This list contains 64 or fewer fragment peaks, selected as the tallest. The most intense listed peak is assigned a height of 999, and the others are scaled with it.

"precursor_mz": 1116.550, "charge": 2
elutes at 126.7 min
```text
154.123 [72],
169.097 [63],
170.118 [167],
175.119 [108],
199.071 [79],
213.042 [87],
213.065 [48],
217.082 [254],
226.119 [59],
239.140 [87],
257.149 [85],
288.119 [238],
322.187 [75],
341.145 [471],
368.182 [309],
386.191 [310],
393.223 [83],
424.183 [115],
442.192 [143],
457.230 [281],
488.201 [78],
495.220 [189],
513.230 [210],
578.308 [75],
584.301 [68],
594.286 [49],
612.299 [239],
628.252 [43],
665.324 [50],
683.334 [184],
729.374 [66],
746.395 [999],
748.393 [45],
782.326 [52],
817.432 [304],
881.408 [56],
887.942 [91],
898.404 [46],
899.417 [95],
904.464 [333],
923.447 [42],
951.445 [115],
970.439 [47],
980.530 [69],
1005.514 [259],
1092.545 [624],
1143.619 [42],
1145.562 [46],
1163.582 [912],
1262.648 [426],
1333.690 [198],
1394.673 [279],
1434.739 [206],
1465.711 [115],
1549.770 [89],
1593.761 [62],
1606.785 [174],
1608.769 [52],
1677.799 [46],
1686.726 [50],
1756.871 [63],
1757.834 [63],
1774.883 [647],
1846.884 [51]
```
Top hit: AVSEAPAGDTAVASTSAPAGQAFR (confident, 99%)
Molecular formula: C94H150N28O35
Calculated monoisotopic mass: 2231.0818 Da
Matched intensity: 71%
Backbone bonds with an ion: 18 of 23
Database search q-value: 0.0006
Residues whose order the peaks leave open: A1-E4, P18-A19, G20-Q21
Annotated peaks:
```text
154.123 [72] ?,
169.097 [63] int AP,
170.118 [167] ?,
175.119 [108] y(1),
199.071 [79] int SE-H2O,
213.042 [87] ?,
213.065 [48] ?,
217.082 [254] int SE,
226.119 [59] int PAG,
239.140 [87] ?,
257.149 [85] ?,
288.119 [238] int SEA,
322.187 [75] y(2),
341.145 [471] int PAGD,
368.182 [309] ?,
386.191 [310] ?,
393.223 [83] y(3),
424.183 [115] ?,
442.192 [143] int PAGDT,
457.230 [281] ?,
488.201 [78] ?,
495.220 [189] ?,
513.230 [210] int PAGDTA,
578.308 [75] y(5),
584.301 [68] ?,
594.286 [49] ?,
612.299 [239] ?,
628.252 [43] ?,
665.324 [50] b(8)-H2O,
683.334 [184] b(8),
729.374 [66] y(7)-NH3,
746.395 [999] y(7),
748.393 [45] ?,
782.326 [52] ?,
817.432 [304] y(8),
881.408 [56] b(10)-H2O,
887.942 [91] y(19) 2+,
898.404 [46] ?,
899.417 [95] b(10),
904.464 [333] y(9),
923.447 [42] y(20) 2+,
951.445 [115] ?,
970.439 [47] b(11),
980.530 [69] ?,
1005.514 [259] y(10),
1092.545 [624] y(11),
1143.619 [42] ?,
1145.562 [46] y(12)-H2O,
1163.582 [912] y(12),
1262.648 [426] y(13),
1333.690 [198] y(14),
1394.673 [279] ?,
1434.739 [206] y(15),
1465.711 [115] ?,
1549.770 [89] y(16),
1593.761 [62] ?,
1606.785 [174] y(17),
1608.769 [52] ?,
1677.799 [46] y(18),
1686.726 [50] ?,
1756.871 [63] y(19)-H2O,
1757.834 [63] y(19)-NH3,
1774.883 [647] y(19),
1846.884 [51] ?
```

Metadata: The sample originates from Chlamydomonas reinhardtii. Conditions of this sample: material: cells; extract: N-terminal peptides enriched by strong cation exchange; mix: wild type (light label) and metacaspase mutant (heavy label). Protease: trypsin. MS2 spectra: HCD, acquired on Q Exactive HF.